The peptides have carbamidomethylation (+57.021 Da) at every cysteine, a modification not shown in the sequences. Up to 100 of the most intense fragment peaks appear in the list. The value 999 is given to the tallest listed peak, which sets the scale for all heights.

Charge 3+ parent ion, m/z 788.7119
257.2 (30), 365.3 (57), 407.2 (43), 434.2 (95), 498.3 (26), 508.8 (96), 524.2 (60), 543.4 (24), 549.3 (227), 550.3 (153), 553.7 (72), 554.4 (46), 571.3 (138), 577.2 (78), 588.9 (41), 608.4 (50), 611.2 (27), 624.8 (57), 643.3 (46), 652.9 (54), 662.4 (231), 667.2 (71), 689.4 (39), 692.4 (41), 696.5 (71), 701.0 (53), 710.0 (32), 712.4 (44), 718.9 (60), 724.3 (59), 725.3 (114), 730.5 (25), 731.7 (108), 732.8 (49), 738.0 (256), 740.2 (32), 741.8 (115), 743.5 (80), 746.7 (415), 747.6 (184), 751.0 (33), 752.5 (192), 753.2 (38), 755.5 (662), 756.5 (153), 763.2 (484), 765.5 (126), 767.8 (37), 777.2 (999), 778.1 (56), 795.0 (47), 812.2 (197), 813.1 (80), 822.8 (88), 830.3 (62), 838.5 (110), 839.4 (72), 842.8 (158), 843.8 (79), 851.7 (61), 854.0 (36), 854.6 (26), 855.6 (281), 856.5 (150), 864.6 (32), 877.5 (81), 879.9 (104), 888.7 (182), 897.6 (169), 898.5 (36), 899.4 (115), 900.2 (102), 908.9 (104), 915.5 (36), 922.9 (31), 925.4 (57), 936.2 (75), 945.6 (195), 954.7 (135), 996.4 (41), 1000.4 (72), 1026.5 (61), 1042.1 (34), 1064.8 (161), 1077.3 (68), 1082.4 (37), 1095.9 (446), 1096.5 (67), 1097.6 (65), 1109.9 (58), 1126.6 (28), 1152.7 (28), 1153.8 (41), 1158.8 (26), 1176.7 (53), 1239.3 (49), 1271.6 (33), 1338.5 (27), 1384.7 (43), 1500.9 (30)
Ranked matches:
1. SLEQLGNLPEASTCTTLDCVR (prob. 99%)
Mods: only the fixed ones | Share of listed intensity explained: 33% | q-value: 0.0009 | Protein match: Chorismate mutase subfamily protein (ACA1_187750, L8GTD0) | Location: 78-98 | Protein's organism: Acanthamoeba castellanii | Residues whose order the peaks leave open: S1-L5, G6-N7, P9-A11, S12-C14, C19-V20
Fragment annotation:
ion	m/z
y2-NH3+	257.2
y3+	434.2
y4+	549.3
b5+	571.3
y5+	662.4
b7-NH3+	725.3
b14-H2O++	741.8
b14++	751.0
y13++	755.5
y14++	812.2
b8-NH3+	838.5
b8-NH3+ M+1	839.4
b8+	855.6
b8+ M+1	856.5
y16-H2O++	888.7
y16++	897.6
b17-H2O++	899.4
b17++	908.9
b20++	1095.9
b11+	1152.7

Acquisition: Sample from Acanthamoeba castellanii. The study characterises extracellular vesicles released by the free-living amoeba Acanthamoeba castellanii and tests their effects on host cells. Vesicles purified from culture supernatant were profiled by label-free LC-MS/MS proteomics in a single run. EVs isolated from cell-free PYG culture medium by centrifugation and exosome isolation reagent; 10 µg protein reduced, alkylated, trypsin digested in solution, desalted; nanoLC-LTQ-Orbitrap, CID, label-free. Recorded for this sample: strain: ATCC 30010; material: extracellular vesicles from culture supernatant; medium: PYG medium (proteose peptone yeast extract glucose); extract: exosome-like vesicle protein, trypsin digest, desalted. Cleavage enzyme: trypsin. Data were collected with CID fragmentation on LTQ Orbitrap. Fragment tolerance: 0.5 m/z.